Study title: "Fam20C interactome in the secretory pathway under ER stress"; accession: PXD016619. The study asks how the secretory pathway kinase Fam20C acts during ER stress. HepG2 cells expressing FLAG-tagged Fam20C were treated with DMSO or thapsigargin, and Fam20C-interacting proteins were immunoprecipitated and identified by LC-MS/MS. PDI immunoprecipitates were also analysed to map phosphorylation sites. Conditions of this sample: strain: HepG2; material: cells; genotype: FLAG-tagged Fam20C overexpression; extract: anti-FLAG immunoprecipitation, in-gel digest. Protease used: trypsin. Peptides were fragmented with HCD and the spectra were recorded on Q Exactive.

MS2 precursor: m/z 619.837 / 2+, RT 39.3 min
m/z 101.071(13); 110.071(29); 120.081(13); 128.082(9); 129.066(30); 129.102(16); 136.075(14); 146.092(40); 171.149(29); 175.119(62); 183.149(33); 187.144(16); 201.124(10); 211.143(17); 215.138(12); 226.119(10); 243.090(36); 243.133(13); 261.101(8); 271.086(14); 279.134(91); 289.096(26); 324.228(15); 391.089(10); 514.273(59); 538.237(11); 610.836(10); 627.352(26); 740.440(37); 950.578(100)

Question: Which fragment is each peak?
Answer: y1 at 175.119, y4 at 514.273, y5 at 627.352, y6 at 740.440, y8 at 950.578, b2 at 289.096, b2-H2O at 271.086, a1 at 101.071, a2 at 261.101, prec-H2O^2+ at 610.836, PL-CO internal at 183.149, PL internal at 211.143, PQ internal at 226.119, PLL internal at 324.228

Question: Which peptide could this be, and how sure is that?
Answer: QC[+57.0215]PLLLPQNR - 0.99